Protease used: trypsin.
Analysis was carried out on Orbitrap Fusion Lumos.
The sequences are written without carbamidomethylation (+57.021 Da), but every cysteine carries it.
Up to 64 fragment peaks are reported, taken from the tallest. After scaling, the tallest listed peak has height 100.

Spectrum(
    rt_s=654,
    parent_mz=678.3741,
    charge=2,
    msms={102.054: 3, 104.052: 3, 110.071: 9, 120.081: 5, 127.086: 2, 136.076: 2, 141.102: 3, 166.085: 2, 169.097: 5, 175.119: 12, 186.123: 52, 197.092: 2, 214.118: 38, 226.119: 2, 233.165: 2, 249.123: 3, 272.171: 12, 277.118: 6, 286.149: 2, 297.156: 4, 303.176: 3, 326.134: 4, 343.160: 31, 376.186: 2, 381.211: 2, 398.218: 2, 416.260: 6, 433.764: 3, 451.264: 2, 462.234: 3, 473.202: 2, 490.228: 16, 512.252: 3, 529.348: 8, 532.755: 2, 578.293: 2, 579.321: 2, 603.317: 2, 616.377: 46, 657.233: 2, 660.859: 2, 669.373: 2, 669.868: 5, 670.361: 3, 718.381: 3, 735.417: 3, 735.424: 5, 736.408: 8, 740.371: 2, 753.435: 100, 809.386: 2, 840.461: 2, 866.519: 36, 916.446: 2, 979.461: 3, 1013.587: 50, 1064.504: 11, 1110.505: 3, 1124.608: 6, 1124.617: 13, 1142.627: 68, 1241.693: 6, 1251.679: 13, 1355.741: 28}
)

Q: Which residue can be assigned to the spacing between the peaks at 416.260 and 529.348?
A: The separation is 113.088, consistent with leucine or isoleucine (L/I) at residue mass 113.084.

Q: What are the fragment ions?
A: 175.119 [y1 +R] | 303.176 [y2 +Q] | 416.260 [y3 +L] | 529.348 [y4 +L] | 616.377 [y5 +S] | 753.435 [y6 +H] | 866.519 [y7 +I] | 433.764 [y7(2+)] | 1013.587 [y8 +F] | 1142.627 [y9 +E] | 1241.693 [y10 +V] | 214.118 [b2 +NV] | 343.160 [b3 +E] | 490.228 [b4 +F] | 603.317 [b5 +I] | 740.371 [b6 +H] | 286.149 [y2-NH3] | 735.424 [y6-H2O] | 736.408 [y6-NH3] | 1124.617 [y9-H2O] | 197.092 [b2-NH3] | 326.134 [b3-NH3] | 473.202 [b4-NH3] | 809.386 [b7-H2O] | 462.234 [b8-NH3(2+)] | 186.123 [a2] | 669.373 [parent-H2O(2+)] | 1355.741 [parent] | 249.123 [int EF-CO] | 277.118 [int EF] | 376.186 [int VEF] | 398.218 [int FIH] | 451.264 [int IHSL] | 102.054 [Imm-E] | 110.071 [Imm-H] | 120.081 [Imm-F]

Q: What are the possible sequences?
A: NVEFIHSLLQR, confident

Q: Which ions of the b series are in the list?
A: b2, b3, b4, b5 and b6.

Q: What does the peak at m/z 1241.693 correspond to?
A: At m/z 1241.693: y10, corresponding to the last 10 residues (VEFIHSLLQR), charge 1+.